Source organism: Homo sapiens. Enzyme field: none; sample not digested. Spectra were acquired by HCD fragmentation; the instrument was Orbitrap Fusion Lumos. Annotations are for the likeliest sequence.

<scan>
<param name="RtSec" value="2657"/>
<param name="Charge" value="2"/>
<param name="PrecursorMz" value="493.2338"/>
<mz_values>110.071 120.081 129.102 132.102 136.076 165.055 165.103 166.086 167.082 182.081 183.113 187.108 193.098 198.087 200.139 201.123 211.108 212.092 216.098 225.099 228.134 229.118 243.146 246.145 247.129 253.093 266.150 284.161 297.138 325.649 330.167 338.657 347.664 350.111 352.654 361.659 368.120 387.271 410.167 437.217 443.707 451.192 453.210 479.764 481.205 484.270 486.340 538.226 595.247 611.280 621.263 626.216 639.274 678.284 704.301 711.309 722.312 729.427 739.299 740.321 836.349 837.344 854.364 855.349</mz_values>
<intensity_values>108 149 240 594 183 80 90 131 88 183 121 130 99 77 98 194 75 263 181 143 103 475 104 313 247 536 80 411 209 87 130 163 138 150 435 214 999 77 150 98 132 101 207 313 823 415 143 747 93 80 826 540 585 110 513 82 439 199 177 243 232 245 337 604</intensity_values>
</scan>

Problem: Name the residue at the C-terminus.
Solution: Leucine or isoleucine, i.e. L/I.

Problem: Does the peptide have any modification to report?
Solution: No.

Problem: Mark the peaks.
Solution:
y1+ 132.102
y2+ 246.145
b2+ 253.093
b3+ 368.120
b4+ 481.205
b5+ 538.226
b6+ 639.274
b7+ 740.321
b8+ 854.364
y2-H2O+ 228.134
y2-NH3+ 229.118
y3-NH3+ 330.167
b3-H2O+ 350.111
b6-H2O+ 621.263
b7-H2O+ 722.312
b7-H2O++ 361.659
b8-H2O+ 836.349
b8-NH3+ 837.344
a2+ 225.099
a4+ 453.210
a6+ 611.280
internal TN-H2O 198.087
internal TN 216.098
immonium H 110.071

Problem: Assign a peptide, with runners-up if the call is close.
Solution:
1. DHDIGTTNL (99%)

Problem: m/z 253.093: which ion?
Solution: That peak, m/z 253.093, is b2+: the first 2 residues (DH), charge 1+.

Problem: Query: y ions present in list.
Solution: y1 and y2.

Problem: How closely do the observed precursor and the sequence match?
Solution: Error +1.8 ppm vs. calculated m/z 493.2329.